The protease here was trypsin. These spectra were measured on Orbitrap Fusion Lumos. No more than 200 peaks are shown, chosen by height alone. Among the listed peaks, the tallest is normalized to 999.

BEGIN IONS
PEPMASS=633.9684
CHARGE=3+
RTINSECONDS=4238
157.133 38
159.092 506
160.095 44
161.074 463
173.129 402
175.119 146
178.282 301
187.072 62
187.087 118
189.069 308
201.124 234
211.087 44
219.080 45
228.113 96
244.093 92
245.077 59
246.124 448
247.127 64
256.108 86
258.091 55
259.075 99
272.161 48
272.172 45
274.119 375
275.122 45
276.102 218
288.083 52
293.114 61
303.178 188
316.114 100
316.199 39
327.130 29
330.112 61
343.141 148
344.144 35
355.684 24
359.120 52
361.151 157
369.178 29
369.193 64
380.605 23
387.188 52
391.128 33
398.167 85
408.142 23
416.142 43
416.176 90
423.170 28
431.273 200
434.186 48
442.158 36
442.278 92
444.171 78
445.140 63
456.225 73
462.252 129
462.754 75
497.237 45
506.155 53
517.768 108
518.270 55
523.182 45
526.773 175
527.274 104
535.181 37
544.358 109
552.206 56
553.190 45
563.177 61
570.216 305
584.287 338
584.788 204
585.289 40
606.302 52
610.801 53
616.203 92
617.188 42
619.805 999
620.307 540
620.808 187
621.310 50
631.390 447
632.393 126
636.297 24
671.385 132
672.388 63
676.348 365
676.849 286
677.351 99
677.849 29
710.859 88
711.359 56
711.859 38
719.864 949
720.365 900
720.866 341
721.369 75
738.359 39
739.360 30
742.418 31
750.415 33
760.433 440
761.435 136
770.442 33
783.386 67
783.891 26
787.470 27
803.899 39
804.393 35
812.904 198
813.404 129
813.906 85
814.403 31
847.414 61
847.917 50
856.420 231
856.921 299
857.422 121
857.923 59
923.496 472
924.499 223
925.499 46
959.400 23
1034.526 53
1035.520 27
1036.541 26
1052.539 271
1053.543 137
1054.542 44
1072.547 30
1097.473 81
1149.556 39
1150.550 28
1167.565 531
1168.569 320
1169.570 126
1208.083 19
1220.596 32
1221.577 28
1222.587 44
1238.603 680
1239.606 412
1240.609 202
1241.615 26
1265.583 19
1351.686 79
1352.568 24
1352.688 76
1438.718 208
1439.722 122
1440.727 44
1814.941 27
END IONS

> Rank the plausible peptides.
GMSWSIADEYESLKQR (prob. 99%)

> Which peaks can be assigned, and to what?
mz,ion
159.092,imm W
160.095,imm W+i
161.074,a2
173.129,SI-28 internal
175.119,y1
187.072,AD internal
189.069,b2
201.124,SI internal
219.080,MS internal
245.077,DE internal
246.124,SW-28 internal
247.127,SW-28 internal+i
256.108,SW-18 internal
258.091,b3-18
272.161,SIA internal
274.119,SW internal
275.122,SW internal+i
276.102,b3
293.114,EY internal
303.178,y2
316.114,ADE internal
316.199,y5^2
343.141,SWS-18 internal
344.144,SWS-18 internal+i
361.151,SWS internal
387.188,SIAD internal
408.142,DEY internal
431.273,y3
444.171,b4-18
462.252,y7^2
462.754,y7^2+i
517.768,y8-18^2
518.270,y8-18^2+i
526.773,y8^2
527.274,y8^2+i
544.358,y4
584.287,y9^2
584.788,y9^2+i
585.289,y9^2+2i
610.801,y10-18^2
619.805,y10^2
620.307,y10^2+i
620.808,y10^2+2i
621.310,y10^2+3i
631.390,y5
632.393,y5+i
676.348,y11^2
676.849,y11^2+i
677.351,y11^2+2i
677.849,y11^2+3i
710.859,y12-18^2
711.359,y12-18^2+i
711.859,y12-18^2+2i
719.864,y12^2
720.365,y12^2+i
720.866,y12^2+2i
721.369,y12^2+3i
742.418,y6-18
760.433,y6
761.435,y6+i
803.899,y13-18^2
812.904,y13^2
813.404,y13^2+i
813.906,y13^2+2i
814.403,y13^2+3i
847.414,y14-18^2
847.917,y14-18^2+i
856.420,y14^2
856.921,y14^2+i
857.422,y14^2+2i
857.923,y14^2+3i
923.496,y7
924.499,y7+i
925.499,y7+2i
959.400,b9-18
1034.526,y8-18
1052.539,y8
1053.543,y8+i
1054.542,y8+2i
1149.556,y9-18
1150.550,y9-18+i
1167.565,y9
1168.569,y9+i
1169.570,y9+2i
1220.596,y10-18
1221.577,y10-17
1238.603,y10
1239.606,y10+i
1240.609,y10+2i
1241.615,y10+3i
1351.686,y11
1352.688,y11+i
1438.718,y12
1439.722,y12+i
1440.727,y12+2i

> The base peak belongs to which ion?
The identity of the m/z 619.805 peak is y10^2: the last 10 residues (ADEYESLKQR), charge 2+.